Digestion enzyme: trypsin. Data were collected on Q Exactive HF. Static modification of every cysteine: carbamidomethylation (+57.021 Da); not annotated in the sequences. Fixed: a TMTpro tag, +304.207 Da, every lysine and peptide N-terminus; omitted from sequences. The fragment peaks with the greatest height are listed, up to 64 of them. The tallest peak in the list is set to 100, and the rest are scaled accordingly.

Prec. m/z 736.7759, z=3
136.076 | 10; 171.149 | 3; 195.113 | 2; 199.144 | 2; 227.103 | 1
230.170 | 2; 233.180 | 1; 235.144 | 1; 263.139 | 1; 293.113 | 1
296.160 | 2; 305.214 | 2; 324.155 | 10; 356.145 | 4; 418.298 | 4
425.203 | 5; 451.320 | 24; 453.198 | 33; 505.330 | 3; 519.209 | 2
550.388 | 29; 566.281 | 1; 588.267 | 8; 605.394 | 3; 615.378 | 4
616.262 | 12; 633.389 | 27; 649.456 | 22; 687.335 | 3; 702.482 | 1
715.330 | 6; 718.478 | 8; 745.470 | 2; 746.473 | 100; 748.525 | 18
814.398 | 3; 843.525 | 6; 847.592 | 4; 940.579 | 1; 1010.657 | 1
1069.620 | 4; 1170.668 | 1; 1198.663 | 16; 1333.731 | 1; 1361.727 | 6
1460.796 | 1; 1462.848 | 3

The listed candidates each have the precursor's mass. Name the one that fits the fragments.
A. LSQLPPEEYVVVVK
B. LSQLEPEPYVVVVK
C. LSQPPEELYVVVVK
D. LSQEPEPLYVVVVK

A fits best.

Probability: 99%
Fragment assignments:
746.473  b4
453.198  int. PPEE
550.388  y2
633.389  b3
451.320  y1
649.456  y3
748.525  y4
1198.663  b8
616.262  int. PPEEY
324.155  int. PPE
136.076  immonium Y
718.478  a4
715.330  int. PPEEYV
843.525  b5
1361.727  b9
418.298  b1
1069.620  b7
615.378  b3-H2O
356.145  int. PEE
847.592  y5
171.149  int. VV-CO
1462.848  y10
505.330  b2
605.394  a3
199.144  int. VV
195.113  int. PP
305.214  whole tag
519.209  int. PEEY
235.144  int. YV-CO
1010.657  y6
1460.796  b10
263.139  int. YV
940.579  b6
227.103  int. PE
293.113  int. EY
1333.731  a9
1170.668  a8